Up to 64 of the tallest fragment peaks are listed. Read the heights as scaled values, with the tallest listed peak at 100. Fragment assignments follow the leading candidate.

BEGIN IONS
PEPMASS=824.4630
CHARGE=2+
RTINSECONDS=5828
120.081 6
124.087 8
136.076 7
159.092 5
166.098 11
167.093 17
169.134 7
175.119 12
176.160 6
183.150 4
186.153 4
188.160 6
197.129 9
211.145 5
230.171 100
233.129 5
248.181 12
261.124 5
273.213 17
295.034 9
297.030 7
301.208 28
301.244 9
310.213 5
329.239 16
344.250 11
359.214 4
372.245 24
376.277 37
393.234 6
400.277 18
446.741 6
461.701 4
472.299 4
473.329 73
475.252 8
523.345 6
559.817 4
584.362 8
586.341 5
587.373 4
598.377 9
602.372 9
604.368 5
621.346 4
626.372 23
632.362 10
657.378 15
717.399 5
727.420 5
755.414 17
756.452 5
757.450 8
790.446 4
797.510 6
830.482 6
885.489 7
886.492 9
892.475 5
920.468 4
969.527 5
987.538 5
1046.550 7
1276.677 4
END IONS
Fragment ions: 136.076 = imm Y | 159.092 = imm W | 230.171 = cleaved tag | 273.213 = a1 | 301.208 = b1 | 344.250 = a2 | 372.245 = b2 | 376.277 = y1 | 473.329 = y2 | 584.362 = y3-H2O | 602.372 = y3 | 604.368 = a4 | 632.362 = b4 | 717.399 = y4 | 830.482 = y5 | 1046.550 = b7 | 1276.677 = y8
Leading candidate: (tmt)-AAPYWLDEPK(tmt)
Estimated confidence: 99%
PTMs: a TMT 6/10/11-plex tag on the N-terminus and a TMT 6/10/11-plex tag on K10 | Chemical formula: C73[13C]8H120N14[15N]2O20 | Monoisotopic mass: 1646.9074 Da | Error: +2.5 ppm | Intensity explained: 49% | Cleavages seen: 8 of 9 | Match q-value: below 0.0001 | From protein: Neurofascin (Nfasc, Q810U3) | Position in protein: 335-344 | Stretches of unproven order: P3-Y4

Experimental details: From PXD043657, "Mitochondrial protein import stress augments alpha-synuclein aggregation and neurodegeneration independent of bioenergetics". Species of origin: Mus musculus. Conditions of this sample: material: spinal cord, Triton X-100 insoluble fraction; extract: 0.5% Triton X-100 insoluble fraction. The digest was prepared with trypsin. The peptides were measured on Orbitrap Fusion Lumos.